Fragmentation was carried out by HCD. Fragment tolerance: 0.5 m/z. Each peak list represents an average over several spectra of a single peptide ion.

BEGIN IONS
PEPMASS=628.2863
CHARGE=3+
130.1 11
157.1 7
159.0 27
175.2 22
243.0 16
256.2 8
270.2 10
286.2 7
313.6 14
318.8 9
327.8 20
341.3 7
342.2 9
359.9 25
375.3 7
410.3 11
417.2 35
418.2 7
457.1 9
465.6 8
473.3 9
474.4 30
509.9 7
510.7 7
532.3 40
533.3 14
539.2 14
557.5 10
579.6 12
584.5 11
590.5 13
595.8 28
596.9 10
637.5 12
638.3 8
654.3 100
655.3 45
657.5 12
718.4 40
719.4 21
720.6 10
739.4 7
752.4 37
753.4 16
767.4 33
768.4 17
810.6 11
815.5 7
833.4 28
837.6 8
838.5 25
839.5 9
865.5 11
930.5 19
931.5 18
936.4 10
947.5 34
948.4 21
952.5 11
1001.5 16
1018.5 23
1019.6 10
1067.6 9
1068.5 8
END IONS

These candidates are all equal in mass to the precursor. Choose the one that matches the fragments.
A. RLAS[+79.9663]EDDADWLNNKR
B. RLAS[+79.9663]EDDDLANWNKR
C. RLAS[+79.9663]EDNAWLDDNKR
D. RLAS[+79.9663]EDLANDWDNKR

(D)

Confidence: high
Matched peaks: b6-H3PO4 (654.3) | b6-H3PO4 13C (655.3) | y5 (718.4) | y4 (532.3) | b6 (752.4) | y3 (417.2) | y7 (947.5) | b7-H3PO4 (767.4) | y7++ (474.4) | y6 (833.4) | precursor-H3PO4+++ (595.8) | imm W (159.0) | y5++ (359.9) | b8-H3PO4 (838.5) | y8 (1018.5) | y1 (175.2) | y5 13C (719.4) | y7 13C (948.4) | b6-H3PO4++ (327.8) | b7-H3PO4 13C (768.4) | y8-NH3 (1001.5) | b6 13C (753.4) | y4 13C (533.3) | b4-H3PO4 (410.3) | b9-H3PO4 (952.5) | b7 (865.5) | y9-H2O++ (557.5) | b8 (936.4) | b2 or b5-H3PO4++ (270.2) | y8 13C (1019.6) | b10-H3PO4 (1067.6) | b8-H3PO4 13C (839.5) | b10-H3PO4 13C (1068.5) | y2-NH3 (286.2) | y8++ (509.9) | y1-H2O (157.1) | b3 (341.3) | y3 13C (418.2)